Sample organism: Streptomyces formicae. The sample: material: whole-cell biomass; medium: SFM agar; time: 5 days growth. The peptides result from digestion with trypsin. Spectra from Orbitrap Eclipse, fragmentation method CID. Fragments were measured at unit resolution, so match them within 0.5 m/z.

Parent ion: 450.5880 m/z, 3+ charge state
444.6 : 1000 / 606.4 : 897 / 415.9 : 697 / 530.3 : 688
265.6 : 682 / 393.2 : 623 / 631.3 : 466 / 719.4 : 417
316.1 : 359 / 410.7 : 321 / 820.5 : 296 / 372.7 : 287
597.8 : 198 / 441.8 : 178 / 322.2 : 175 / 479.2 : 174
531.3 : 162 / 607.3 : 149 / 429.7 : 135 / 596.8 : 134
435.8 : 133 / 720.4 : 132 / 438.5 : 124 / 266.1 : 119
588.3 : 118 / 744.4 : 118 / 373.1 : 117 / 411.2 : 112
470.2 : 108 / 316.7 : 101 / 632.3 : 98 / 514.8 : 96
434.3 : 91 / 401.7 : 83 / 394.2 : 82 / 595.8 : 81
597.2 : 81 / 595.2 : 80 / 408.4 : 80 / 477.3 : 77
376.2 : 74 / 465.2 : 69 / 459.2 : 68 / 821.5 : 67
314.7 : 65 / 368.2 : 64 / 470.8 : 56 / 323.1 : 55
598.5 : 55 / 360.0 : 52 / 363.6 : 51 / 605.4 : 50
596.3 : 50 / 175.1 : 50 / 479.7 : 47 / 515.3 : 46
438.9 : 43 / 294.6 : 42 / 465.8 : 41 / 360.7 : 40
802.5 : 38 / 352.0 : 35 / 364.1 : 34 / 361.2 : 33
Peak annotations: 175.1: y1, 265.6: y4²⁺, 316.1: y5²⁺, 322.2: y2, 372.7: y6²⁺, 393.2: y3, 394.2: y3 13C, 410.7: b5²⁺, 444.6: precursor-H2O³⁺, 477.3: b2, 514.8: b7²⁺, 530.3: y4, 531.3: y4 13C, 588.3: b8²⁺ or b3-H2O, 606.4: b3, 607.3: b3 13C, 631.3: y5, 632.3: y5 13C, 719.4: b4, 720.4: b4 13C, 744.4: y6, 802.5: b5-H2O, 820.5: b5, 821.5: b5 13C
Sequence: [+304.2071]-ATELTHAFR (confidence 0.99)
Modifications: a TMTpro tag on the N-terminus
Theoretical neutral mass: 1348.7424 Da
Mass error: -0.2 ppm
Intensity explained: 66%
Residues the ladder does not order: A1-T2